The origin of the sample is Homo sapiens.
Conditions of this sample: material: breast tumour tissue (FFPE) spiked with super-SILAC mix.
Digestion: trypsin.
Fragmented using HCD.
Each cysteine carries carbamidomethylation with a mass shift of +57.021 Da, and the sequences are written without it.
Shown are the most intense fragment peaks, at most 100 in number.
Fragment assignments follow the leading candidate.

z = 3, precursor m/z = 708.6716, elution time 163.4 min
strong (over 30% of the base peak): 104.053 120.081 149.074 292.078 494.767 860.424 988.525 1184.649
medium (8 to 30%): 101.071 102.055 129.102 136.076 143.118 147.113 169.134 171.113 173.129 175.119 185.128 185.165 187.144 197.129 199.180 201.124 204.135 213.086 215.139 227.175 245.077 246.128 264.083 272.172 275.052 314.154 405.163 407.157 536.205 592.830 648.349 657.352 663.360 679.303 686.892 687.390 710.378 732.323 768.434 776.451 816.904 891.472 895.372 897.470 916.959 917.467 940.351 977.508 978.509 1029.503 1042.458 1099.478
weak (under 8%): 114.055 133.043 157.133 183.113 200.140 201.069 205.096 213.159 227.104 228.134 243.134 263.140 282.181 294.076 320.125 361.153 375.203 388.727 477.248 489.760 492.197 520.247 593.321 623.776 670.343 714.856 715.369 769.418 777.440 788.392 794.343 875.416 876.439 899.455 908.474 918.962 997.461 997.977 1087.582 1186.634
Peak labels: y1 (175.119), y5 (663.360), y6 (776.451), y6^2 (388.727), y7 (891.472), y8 (988.525), y8^2 (494.767), y9 (1087.582), y10 (1184.649), y10^2 (592.830), y11^2 (657.352), y12^2 (714.856), y13^2 (788.392), y14^2 (816.904), y15^2 (860.424), y16^2 (916.959), b2 (292.078), b3 (405.163), b4 (492.197), b8 (940.351), y3-NH3^2 (200.140), y11-H2O^2 (648.349), a2 (264.083), int. PV-CO (169.134), int. IS-CO (173.129), int. IS-H2O (183.113), int. PV (197.129), int. IS (201.124), int. GF (205.096), int. PD (213.086), int. EP (227.104), int. DE (245.077), int. GFD (320.125), int. CIS (361.153), int. SGFD (407.157), Imm-E (102.055), Imm-M (104.053), Imm-F (120.081), Imm-C(cam) (133.043), y16^2 M+1 (917.467)
Proposed sequence: MCISGFDEPVPDLCSLKR, 0.99
Mods: only the fixed ones
Calculated monoisotopic mass: 2122.9850 Da
Explained intensity: 58%
Protein match: tRNA-splicing endonuclease subunit Sen54 (TSEN54, Q7Z6J9)
Precursor neutral mass: 2122.993 Da
Residues whose order the peaks leave open: M1-C2, C14-K17